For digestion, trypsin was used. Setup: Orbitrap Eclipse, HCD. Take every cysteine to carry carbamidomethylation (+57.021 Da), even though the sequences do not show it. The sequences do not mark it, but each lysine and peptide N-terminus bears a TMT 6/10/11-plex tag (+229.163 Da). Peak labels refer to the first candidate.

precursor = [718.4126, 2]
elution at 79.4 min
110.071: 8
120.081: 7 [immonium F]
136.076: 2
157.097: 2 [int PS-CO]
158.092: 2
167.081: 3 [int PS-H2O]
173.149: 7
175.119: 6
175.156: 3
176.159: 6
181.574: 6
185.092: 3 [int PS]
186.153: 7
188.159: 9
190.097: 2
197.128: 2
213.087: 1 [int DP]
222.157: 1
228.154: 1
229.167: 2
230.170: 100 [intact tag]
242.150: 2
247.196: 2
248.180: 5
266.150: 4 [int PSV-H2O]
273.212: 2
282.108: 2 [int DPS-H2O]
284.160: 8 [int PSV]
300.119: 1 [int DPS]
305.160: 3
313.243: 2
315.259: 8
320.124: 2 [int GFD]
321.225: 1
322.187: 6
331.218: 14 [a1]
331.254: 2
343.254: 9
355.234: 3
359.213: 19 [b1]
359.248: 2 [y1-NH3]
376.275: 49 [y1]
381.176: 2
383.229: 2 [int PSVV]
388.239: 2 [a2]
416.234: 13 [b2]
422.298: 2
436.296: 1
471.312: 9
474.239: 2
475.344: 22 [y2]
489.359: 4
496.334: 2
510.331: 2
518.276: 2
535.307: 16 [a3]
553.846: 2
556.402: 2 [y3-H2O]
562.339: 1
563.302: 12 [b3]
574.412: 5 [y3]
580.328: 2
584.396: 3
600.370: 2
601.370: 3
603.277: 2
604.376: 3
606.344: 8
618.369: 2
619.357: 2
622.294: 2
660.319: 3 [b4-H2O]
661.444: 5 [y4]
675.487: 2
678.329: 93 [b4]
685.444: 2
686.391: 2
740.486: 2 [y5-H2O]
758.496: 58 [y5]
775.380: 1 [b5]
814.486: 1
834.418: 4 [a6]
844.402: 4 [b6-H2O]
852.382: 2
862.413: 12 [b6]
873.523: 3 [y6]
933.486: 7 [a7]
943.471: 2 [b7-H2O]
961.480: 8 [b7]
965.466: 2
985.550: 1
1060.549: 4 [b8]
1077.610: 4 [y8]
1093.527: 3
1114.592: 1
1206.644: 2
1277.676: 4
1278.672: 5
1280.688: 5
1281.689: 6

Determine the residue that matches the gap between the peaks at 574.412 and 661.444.
Subtraction gives 87.032, which matches the residue mass of serine (S) (87.032).

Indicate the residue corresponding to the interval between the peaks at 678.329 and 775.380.
The spacing of 97.051 matches proline (P), whose residue mass is 97.053.

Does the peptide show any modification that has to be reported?
No reportable modification.

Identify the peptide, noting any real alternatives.
EGFDPSVVK [0.99]
Likely interfering peptide: LQITENGEFR, charge 2, m/z 718.39; its peaks: 175.119 (y1) | 322.187 (y2) | 471.312 (b2) | 584.396 (b3) | 622.294 (y5) | 685.444 (b4) | 814.486 (b5) | 852.382 (y7) | 965.466 (y8) | 985.550 (b7) | 1093.527 (y9) | 1114.592 (b8)